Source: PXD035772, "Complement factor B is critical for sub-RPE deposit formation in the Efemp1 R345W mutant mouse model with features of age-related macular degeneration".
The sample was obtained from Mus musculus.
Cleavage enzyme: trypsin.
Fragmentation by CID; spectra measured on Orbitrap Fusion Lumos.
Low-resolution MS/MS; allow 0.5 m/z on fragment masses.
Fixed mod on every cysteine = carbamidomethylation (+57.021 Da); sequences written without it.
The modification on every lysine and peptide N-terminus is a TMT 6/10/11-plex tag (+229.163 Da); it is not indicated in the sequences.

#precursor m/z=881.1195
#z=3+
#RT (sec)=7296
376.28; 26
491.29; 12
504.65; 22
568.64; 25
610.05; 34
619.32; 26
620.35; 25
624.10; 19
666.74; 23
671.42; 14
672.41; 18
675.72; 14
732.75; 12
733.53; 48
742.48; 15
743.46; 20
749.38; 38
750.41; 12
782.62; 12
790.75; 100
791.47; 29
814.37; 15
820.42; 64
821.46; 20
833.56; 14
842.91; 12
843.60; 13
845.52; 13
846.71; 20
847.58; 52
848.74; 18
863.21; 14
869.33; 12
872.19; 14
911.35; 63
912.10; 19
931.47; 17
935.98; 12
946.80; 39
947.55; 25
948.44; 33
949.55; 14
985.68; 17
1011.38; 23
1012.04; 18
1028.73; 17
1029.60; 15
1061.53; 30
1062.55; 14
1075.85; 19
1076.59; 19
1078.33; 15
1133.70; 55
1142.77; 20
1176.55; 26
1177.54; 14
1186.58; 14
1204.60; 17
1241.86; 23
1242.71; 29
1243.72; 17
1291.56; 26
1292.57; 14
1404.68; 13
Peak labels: 376.28 (y1) | 491.29 (y2) | 620.35 (y3) | 749.38 (y4) | 820.42 (y5) | 948.44 (y6) | 1061.53 (y7) | 1176.55 (y8) | 1291.56 (y9) | 1404.68 (y10) | 985.68 (y15^2) | 672.41 (b4) | 504.65 (b7^2) | 619.32 (b9^2) | 675.72 (b10^2) | 733.53 (b11^2) | 790.75 (b12^2) | 847.58 (b13^2) | 911.35 (b14^2) | 946.80 (b15^2) | 1011.38 (b16^2) | 1133.70 (b18^2) | 931.47 (y6-NH3) | 743.46 (b5 or y17^3) | 750.41 (y4 M+1) | 821.46 (y5 M+1) | 949.55 (y6 M+1) | 1062.55 (y7 M+1) | 1177.54 (y8 M+1) | 1292.57 (y9 M+1)
Best match: ALQ[+0.9840]EAHQQTLDDLQAEEDK
ID confidence: 0.50
Competing matches: ALQEAHQ[+0.9840]QTLDDLQAEEDK (0.30); ALQEAHQQ[+0.9840]TLDDLQAEEDK (0.10)